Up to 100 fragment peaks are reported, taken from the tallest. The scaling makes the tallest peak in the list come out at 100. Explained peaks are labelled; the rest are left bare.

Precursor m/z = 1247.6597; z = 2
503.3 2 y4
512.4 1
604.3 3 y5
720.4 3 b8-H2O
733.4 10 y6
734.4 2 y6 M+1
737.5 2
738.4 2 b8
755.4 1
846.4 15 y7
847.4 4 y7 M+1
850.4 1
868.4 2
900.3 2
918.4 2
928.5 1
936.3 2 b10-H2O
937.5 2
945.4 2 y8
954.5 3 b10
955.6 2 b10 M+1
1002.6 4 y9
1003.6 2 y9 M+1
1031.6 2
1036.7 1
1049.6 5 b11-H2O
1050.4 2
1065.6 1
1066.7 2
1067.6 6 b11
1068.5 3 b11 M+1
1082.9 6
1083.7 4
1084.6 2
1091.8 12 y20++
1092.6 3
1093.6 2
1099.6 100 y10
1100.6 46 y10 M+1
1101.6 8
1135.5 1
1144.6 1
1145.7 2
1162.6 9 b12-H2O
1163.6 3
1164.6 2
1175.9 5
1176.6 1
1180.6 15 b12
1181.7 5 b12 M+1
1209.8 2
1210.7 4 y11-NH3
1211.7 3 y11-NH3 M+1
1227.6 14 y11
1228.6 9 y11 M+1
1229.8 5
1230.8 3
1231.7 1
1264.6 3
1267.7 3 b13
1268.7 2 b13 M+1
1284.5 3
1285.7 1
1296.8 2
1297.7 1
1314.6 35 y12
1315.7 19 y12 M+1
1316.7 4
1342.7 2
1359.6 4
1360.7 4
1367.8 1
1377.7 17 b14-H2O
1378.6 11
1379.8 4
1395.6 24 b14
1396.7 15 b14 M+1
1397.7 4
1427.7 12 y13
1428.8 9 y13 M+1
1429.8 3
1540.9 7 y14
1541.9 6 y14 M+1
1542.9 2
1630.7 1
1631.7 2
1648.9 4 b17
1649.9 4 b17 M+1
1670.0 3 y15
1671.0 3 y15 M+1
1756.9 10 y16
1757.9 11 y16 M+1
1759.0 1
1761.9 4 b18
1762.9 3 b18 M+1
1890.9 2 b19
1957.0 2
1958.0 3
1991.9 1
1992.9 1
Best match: SGPAPQSLSELLSQPGVIETSQLR (almost certain)
Chemical formula: C107H180N30O38
Error: -1.1 ppm
Matched intensity: 78%
Bonds covered: 14 of 23
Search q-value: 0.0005
Neutral mass: 2493.305 Da

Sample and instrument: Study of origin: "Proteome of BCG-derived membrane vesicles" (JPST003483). Sample organism: Mycobacterium tuberculosis variant bovis BCG. Sample conditions: strain: BCG; material: membrane vesicles; extract: SDS-PAGE in-gel tryptic digest. Digest: trypsin. Recorded on LTQ Orbitrap Velos Pro. Fragment masses are of low resolution, good to about 0.5 m/z.